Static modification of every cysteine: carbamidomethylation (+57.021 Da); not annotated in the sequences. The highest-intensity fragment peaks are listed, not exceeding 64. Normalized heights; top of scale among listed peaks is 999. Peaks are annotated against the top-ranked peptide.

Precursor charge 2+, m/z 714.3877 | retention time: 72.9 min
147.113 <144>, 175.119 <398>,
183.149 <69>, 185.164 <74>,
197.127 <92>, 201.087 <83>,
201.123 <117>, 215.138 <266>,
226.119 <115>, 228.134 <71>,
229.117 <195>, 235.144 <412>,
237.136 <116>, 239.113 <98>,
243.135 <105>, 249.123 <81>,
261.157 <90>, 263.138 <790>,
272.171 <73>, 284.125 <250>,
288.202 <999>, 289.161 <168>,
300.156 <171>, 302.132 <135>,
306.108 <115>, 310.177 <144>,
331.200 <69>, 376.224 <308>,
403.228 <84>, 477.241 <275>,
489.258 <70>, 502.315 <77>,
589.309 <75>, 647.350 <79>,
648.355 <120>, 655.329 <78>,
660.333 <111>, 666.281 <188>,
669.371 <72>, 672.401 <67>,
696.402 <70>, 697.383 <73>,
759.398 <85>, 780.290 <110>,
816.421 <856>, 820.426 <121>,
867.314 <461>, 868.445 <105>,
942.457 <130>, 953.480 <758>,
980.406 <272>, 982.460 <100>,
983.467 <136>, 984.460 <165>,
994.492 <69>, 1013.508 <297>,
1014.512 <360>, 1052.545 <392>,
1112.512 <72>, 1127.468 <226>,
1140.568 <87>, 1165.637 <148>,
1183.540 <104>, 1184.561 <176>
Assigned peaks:
y1+: 175.119
internal DL-CO: 201.123
internal VQ: 228.134
internal DL: 229.117
a2+: 235.144
internal VH: 237.136
b2+: 263.138
y2+: 288.202
b3+: 376.224
y3+: 403.228
y8++: 477.241
y5+: 660.333
b6+: 669.371
y6+: 759.398
y7+: 816.421
y8+: 953.480
y9+: 1052.545
b10+: 1140.568
y10+: 1165.637
Likeliest peptide: VYIVHGVQEDLR (0.99)
Chemical formula: C64H102N18O19 | Calculated mass: 1426.7569 Da | Precursor mass error: +2.8 ppm | Intensity explained: 51% | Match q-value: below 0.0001 | Order taken from the database: V1-Y2, Q8-E9

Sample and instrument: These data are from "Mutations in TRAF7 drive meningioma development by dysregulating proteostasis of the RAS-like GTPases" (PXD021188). Organism of origin: Homo sapiens. Sample conditions: material: primary meningeal cells; extract: tryptic digest, total proteome. Proteins were cut into peptides with trypsin. Measurements were performed with Q Exactive HF as the instrument.